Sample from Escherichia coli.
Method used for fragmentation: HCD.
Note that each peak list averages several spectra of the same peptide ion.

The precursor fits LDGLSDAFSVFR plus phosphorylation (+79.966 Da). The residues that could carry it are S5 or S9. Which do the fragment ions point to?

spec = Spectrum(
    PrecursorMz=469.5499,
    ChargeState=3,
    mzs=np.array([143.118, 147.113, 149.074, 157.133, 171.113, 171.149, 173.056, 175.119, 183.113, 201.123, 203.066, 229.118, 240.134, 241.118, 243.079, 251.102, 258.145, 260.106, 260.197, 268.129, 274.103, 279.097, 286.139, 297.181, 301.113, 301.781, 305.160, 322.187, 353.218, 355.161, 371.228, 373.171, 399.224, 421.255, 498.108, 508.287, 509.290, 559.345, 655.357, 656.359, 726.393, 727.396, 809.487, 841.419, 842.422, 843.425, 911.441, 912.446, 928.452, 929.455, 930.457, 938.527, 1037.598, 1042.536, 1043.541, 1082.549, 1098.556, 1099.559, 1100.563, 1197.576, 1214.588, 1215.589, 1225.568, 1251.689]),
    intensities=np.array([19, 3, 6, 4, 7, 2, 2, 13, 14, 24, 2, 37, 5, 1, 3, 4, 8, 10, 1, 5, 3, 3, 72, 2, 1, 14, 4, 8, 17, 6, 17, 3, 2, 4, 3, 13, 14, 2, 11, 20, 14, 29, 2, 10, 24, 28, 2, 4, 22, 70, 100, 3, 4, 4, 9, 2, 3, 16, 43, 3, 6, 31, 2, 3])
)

Supporting ion data: y4 at 508.287, y5 at 655.357 and y6 at 726.393. Fit: S5, not S9. The modification is located at S5, i.e. LDGLS[Phospho]DAFSVFR.

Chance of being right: 99%
Peak labels: 286.139 -> b3; 229.118 -> b2; 201.123 -> a2; 371.228 -> a4; 726.393 -> y6; 508.287 -> y4; 175.119 -> y1; 655.357 -> y5; 841.419 -> y7; 258.145 -> a3; 322.187 -> y2; 268.129 -> b3-H2O; 421.255 -> y3; 305.160 -> y2-NH3; 399.224 -> b4